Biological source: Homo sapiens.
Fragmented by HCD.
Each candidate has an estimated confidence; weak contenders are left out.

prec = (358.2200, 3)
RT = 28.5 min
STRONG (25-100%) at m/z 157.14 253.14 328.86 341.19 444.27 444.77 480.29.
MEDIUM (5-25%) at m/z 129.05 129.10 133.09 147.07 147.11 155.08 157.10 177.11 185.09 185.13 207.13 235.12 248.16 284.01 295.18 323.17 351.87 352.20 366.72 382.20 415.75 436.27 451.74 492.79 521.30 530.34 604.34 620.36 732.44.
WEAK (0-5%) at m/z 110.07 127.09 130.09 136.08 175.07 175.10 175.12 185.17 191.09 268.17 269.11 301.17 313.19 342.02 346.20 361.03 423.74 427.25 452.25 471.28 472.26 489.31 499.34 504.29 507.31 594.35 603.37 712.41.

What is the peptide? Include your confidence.
#1 LAGVKDQLTK (confidence 99%)

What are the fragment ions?
y9^2 480.29, y8^2 444.77, a2 157.14, y1-H2O 129.10, b2 185.13, y6 732.44, y1 147.11, y5 604.34, y6^2 366.72, y2 248.16, y1-NH3 130.09, y4 489.31, b7 712.41